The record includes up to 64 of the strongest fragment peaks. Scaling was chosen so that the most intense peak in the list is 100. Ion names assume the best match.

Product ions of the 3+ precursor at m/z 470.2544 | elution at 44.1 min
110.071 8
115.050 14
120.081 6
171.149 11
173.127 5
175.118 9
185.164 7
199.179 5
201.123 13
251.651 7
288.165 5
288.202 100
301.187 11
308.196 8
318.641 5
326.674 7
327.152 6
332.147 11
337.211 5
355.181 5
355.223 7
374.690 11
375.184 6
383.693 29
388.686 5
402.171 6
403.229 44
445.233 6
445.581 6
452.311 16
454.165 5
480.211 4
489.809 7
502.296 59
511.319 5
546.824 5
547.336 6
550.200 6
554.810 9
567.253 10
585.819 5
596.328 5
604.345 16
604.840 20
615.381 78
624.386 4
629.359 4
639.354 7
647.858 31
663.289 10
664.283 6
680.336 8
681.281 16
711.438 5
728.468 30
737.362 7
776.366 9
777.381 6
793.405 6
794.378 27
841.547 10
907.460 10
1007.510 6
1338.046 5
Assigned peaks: y(1) = 175.118 | y(2) = 288.202 | y(3) = 403.229 | y(4) = 502.296 | y(4)++ = 251.651 | y(5) = 615.381 | y(5)++ = 308.196 | y(6) = 728.468 | y(7) = 841.547 | y(8)++ = 489.809 | y(9)++ = 546.824 | y(10)++ = 604.345 | y(11)++ = 647.858 | b(2) = 115.050 | b(8) = 794.378 | b(9) = 907.460 | y(6)-NH3 = 711.438 | b(6)-H2O = 550.200 | b(7)-H2O = 663.289 | b(7)-H2O++ = 332.147 | b(8)-H2O = 776.366 | b(8)-H2O++ = 388.686 | b(9)-H2O++ = 445.233 | internal-SDNH = 454.165 | immonium H = 110.071
Putative peptide: GGSDNHLILVDLR (confidence 0.99)
Backbone bonds with an ion: 11 of 12

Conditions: Experimental condition: run type: standard. Fragmentation type: HCD. The sample consists of synthetic peptides.